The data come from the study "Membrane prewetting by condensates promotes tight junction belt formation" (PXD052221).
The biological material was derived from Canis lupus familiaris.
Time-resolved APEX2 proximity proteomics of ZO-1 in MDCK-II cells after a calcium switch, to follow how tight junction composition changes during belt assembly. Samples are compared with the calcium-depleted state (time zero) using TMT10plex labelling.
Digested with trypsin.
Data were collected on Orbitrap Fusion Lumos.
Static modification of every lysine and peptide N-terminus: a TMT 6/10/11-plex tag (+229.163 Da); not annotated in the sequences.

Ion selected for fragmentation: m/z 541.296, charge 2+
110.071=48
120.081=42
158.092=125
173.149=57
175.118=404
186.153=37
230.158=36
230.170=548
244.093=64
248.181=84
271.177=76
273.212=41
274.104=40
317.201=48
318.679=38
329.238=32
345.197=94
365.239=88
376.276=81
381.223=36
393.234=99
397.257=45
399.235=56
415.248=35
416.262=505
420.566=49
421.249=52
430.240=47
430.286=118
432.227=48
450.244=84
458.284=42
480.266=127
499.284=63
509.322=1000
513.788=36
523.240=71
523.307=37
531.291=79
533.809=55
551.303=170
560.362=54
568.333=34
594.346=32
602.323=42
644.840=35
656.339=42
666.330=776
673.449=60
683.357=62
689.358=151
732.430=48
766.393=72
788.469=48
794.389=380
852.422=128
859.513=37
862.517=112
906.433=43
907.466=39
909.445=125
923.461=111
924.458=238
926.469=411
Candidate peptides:
  YSADQIR, probability 0.99
Elemental formula: C44[13C]4H77N12[15N]O15
Calculated mass: 1080.5767 Da
Intensity explained: 48%
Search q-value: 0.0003
Source protein: Ubiquitin-protein ligase E3A (UBE3A, A0A8C0QCT8)
Residues: 506-512
Marked peaks: 666.330 = b4; 230.170 = whole tag; 416.262 = y3; 175.118 = y1; 794.389 = b5; 551.303 = b3; 689.358 = y6; 480.266 = b2; 158.092 = y1-17; 393.234 = b1; 365.239 = a1; 531.291 = y4; 271.177 = y2-17; 766.393 = a5; 399.235 = y3-17; 602.323 = y5; 274.104 = internal SAD; 907.466 = b6; 523.307 = a3